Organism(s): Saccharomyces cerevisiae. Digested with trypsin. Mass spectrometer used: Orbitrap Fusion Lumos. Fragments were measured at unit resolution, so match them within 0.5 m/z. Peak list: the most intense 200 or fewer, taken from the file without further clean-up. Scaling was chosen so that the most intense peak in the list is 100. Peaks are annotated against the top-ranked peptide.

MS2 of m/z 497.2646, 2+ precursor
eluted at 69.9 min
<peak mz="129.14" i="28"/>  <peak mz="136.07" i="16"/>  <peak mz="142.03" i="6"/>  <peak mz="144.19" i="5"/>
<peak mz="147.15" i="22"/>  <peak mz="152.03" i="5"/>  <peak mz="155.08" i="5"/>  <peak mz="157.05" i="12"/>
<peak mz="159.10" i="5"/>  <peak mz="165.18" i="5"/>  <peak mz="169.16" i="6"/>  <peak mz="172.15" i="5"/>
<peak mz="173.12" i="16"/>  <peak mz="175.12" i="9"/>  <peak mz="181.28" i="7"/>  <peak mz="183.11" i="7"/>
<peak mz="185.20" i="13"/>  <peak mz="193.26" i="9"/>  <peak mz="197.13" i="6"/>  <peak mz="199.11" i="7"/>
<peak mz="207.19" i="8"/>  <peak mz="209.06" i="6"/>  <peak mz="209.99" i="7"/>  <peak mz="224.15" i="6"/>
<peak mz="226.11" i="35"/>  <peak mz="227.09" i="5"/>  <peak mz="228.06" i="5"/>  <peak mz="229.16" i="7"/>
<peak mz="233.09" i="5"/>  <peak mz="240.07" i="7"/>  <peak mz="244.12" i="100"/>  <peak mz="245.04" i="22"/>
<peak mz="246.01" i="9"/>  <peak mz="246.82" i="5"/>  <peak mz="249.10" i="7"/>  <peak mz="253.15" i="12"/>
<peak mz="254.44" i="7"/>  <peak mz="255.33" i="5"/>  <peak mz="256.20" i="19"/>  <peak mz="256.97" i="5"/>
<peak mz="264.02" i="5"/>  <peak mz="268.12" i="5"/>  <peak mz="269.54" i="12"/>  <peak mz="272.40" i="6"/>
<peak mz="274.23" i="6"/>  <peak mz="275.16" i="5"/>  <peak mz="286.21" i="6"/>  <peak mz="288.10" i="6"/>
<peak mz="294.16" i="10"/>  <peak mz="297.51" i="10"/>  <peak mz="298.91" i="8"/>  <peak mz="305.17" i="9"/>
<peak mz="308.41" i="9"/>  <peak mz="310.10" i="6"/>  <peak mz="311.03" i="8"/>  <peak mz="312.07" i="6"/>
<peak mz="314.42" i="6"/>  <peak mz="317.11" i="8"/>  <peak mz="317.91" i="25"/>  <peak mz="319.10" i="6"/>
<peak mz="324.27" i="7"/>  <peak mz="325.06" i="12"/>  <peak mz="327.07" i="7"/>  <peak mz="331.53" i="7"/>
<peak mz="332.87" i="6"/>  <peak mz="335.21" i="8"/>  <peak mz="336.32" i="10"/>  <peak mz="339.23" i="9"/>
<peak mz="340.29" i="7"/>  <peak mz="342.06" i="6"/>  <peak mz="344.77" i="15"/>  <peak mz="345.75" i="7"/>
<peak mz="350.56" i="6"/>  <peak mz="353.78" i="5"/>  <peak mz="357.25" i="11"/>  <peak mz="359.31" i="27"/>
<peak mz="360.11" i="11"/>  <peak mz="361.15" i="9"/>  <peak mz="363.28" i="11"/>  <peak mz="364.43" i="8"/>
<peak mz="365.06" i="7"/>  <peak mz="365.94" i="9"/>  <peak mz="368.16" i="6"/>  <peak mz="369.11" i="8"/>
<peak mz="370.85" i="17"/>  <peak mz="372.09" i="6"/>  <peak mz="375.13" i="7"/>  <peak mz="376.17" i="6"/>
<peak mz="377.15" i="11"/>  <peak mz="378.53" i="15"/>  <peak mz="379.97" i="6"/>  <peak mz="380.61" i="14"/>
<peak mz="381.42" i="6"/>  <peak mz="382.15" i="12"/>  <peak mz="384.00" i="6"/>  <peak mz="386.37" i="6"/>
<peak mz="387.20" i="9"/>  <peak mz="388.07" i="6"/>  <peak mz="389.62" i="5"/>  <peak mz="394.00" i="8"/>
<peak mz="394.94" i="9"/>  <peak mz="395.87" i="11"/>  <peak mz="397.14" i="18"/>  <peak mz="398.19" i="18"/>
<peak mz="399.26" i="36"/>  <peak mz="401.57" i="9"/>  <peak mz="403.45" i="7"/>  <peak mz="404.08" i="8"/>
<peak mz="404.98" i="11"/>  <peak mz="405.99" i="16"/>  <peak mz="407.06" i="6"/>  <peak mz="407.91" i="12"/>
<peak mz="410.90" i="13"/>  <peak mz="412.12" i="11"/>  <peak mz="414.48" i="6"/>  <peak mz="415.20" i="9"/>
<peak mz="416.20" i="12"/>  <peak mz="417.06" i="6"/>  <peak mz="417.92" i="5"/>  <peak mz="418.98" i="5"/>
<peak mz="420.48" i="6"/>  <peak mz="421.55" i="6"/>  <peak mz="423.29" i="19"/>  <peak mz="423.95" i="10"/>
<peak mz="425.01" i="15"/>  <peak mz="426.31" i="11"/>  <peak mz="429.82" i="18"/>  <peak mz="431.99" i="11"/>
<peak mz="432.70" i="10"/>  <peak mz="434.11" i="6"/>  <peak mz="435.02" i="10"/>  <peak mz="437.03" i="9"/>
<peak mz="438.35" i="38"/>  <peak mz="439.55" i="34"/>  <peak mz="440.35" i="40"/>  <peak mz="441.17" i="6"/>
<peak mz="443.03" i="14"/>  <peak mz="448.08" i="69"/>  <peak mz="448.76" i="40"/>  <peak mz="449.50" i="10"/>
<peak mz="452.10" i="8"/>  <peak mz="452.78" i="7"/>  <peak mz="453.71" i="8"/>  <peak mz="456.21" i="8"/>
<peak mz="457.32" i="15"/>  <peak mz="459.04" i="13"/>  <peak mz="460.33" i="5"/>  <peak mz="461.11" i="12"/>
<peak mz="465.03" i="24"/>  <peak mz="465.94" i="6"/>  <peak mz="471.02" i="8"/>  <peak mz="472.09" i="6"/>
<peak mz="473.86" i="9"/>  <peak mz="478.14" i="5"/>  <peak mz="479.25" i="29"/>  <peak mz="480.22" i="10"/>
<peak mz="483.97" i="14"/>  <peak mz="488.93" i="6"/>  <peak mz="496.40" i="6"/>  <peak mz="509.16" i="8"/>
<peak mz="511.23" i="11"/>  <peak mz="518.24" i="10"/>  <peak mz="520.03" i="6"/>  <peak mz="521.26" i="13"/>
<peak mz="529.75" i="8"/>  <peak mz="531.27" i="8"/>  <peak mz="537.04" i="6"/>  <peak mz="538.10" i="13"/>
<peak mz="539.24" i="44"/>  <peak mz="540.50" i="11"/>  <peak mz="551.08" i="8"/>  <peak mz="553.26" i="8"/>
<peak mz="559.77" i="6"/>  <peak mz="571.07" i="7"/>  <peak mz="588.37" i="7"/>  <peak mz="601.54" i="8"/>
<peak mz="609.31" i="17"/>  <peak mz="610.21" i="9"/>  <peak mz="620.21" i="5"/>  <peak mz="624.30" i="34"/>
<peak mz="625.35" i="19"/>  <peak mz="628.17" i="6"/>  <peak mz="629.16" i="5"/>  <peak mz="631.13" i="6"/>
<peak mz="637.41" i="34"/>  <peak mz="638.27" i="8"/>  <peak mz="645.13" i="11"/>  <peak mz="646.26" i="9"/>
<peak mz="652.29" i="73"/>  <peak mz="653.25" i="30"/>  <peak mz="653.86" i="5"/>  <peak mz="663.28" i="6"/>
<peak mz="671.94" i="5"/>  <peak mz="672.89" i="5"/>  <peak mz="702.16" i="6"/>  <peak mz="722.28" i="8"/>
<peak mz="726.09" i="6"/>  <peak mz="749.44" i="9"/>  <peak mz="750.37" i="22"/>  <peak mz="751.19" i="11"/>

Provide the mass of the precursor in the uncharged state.
992.515 Da; that is (m/z − 1.00728) times 2.

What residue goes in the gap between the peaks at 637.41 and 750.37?
Gap 112.96: leucine or isoleucine (L/I), residue mass 113.08.

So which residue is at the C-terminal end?
It is lysine (K).

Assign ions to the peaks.
129.14 a1 or y1-H2O, 147.15 y1, 226.11 y2-H2O, 244.12 y2, 256.20 b2, 339.23 y3-H2O, 357.25 y3, 423.29 b3, 440.35 b4-H3PO4, 441.17 b4-H3PO4 iso1, 448.08 prec-H3PO4++, 539.24 b5-H3PO4, 637.41 b5, 638.27 b5 iso1, 749.44 b7-H3PO4, 750.37 b6, 751.19 b6 iso1

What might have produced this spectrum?
RVS(+79.97)DVLPK
Est. probability: 99%

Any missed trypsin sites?
Missed cleavages: 1; C-terminal to R1.

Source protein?
Cell division control protein 24 (CDC24, P11433), residues 727 to 734.